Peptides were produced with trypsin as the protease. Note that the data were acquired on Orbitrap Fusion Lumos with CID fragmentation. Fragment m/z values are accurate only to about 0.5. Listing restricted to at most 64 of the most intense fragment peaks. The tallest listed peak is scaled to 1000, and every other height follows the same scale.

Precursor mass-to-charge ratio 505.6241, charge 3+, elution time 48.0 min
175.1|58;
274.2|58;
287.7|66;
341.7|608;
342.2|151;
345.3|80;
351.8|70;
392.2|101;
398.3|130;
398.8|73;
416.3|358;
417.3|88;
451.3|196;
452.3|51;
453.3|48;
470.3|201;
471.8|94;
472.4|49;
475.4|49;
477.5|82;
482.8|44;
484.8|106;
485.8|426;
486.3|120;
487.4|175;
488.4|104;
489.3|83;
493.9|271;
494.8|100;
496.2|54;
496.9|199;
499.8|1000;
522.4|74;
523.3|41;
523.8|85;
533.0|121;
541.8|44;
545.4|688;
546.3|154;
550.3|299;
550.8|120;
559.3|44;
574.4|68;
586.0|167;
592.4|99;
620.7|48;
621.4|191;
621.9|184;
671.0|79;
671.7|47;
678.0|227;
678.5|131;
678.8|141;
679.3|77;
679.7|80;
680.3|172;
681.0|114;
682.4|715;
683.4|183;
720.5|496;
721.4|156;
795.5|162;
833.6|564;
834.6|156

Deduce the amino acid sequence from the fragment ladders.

The precursor, m/z 505.6241 with charge state 3+, has neutral mass 1513.850 Da.

Take water plus a proton (19.018) as the start and read the y series from the C-terminus:
y1 175.1: +156.1 = R
y2 274.2: +99.1 = V
y3 345.3: +71.1 = A
y4 416.3: +71.0 = A
y5 545.4: +129.1 = E
y6 682.4: +137.0 = H
y7 795.5: +113.1 = L/I
Mass difference, last y ion to MH+: 719.4 = an unassigned stretch

b ladder (N-terminus first), start = proton (1.007):
b 592.4: +591.4 = a gap that fits M + R, or T + W, after taking off the terminal +304.21 (order open)
b 720.5: +128.1 = Q
b 833.6: +113.1 = L/I

That gives [591.4 Da]QLHEAAVR; these steps do not settle the rest. L = Leu or Ile.

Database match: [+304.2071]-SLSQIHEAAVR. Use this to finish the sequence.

The gap of 591.4 is [+304.2071]-SLS, calculated 591.355.
The whole peptide comes to 1513.854 Da, against 1513.850 measured.

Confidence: very strong, 99%
Ions assigned: [(175.1, "y1"), (274.2, "y2"), (341.7, "y6²⁺"), (345.3, "y3"), (398.3, "y7²⁺ or y4-H2O"), (416.3, "y4"), (485.8, "b6²⁺"), (487.4, "b2-H2O"), (499.8, "precursor-H2O³⁺"), (545.4, "y5"), (546.3, "y5+i"), (550.3, "b7²⁺"), (574.4, "b3-H2O"), (586.0, "b8²⁺"), (592.4, "b3"), (621.4, "b9²⁺"), (671.0, "b10²⁺"), (682.4, "y6"), (683.4, "y6+i"), (720.5, "b4"), (721.4, "b4+i"), (795.5, "y7"), (833.6, "b5"), (834.6, "b5+i")]